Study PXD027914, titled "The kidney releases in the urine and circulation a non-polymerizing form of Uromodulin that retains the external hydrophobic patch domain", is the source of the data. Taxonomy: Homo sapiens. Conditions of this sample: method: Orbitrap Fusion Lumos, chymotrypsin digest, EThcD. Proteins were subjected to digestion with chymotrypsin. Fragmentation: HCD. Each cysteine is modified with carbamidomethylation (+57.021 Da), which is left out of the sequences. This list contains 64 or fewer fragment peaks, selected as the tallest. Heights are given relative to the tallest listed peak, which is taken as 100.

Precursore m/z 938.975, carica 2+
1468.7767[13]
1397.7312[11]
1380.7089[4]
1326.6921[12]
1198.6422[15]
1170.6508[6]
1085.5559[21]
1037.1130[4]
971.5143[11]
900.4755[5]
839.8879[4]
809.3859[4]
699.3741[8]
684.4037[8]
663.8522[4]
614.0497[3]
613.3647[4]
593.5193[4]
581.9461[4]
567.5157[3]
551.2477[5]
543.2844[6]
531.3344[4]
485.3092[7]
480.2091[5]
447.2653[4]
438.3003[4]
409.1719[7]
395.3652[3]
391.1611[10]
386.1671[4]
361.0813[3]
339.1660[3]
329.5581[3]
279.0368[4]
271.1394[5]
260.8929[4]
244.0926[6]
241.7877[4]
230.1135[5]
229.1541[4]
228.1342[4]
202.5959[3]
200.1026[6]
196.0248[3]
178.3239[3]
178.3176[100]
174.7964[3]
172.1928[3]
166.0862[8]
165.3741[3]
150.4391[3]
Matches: {"KGSLVQASEANLQAAQDF": "firm"}
Modified residues: none
Chemical formula: C80H129N23O29
Calculated monoisotopic mass: 1875.9327 Da
Matched intensity: 50%
Backbone bonds with an ion: 11 of 17
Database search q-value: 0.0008
Measured neutral mass: 1875.935 Da
Peak assignments:
166.0862 → y1
200.1026 → int QA
228.1342 → int VQ
244.0926 → int QD
271.1394 → int QAA
386.1671 → int AAQD
391.1611 → y3-H2O
409.1719 → y3
480.2091 → y4
485.3092 → b5
543.2844 → b11²⁺
551.2477 → y5
613.3647 → b6
663.8522 → b13²⁺
684.4037 → b7
699.3741 → b14²⁺
900.4755 → b9
971.5143 → b10
1085.5559 → b11
1170.6508 → a12
1198.6422 → b12
1326.6921 → b13
1380.7089 → b14-NH3
1397.7312 → b14
1468.7767 → b15